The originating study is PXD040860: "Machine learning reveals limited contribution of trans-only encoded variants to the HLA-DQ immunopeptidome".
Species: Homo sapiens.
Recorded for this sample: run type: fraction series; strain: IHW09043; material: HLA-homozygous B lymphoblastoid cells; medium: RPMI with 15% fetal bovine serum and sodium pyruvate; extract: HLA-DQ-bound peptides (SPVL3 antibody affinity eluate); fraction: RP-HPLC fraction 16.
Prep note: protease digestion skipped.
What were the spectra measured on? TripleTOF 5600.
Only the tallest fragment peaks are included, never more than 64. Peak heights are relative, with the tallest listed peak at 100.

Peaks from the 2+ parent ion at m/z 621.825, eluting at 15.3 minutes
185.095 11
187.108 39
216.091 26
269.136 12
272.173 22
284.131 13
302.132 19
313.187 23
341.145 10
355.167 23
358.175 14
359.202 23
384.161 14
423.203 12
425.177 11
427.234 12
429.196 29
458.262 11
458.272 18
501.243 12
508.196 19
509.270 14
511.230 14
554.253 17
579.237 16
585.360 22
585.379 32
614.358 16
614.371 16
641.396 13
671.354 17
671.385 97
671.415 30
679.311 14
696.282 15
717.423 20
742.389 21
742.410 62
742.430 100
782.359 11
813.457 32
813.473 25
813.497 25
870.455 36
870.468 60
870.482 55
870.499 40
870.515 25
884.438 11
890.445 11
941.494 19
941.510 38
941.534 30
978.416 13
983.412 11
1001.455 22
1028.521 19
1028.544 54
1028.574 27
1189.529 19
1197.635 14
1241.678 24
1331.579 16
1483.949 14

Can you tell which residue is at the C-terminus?
Arginine, R.

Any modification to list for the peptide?
No modifications to list.

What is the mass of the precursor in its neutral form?
1241.635 Da, the result of (m/z minus 1.00728) times 2.

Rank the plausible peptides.
DVSAGAAGGVVSPR
Conf.: secure

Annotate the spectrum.
272.173 (y2 +PR), 359.202 (y3 +S), 458.272 (y4 +V), 614.358 (y6 +GV), 671.385 (y7 +G), 742.430 (y8 +A), 813.457 (y9 +A), 870.482 (y10 +G), 941.510 (y11 +A), 1028.544 (y12 +S), 302.132 (b3 +DVS), 501.243 (b6 +AGA), 884.438 (b11), 427.234 (y10-NH3(2+)), 284.131 (b3-H2O), 355.167 (b4-H2O), 554.253 (b7-H2O), 187.108 (a2), 313.187 (internal GGVV)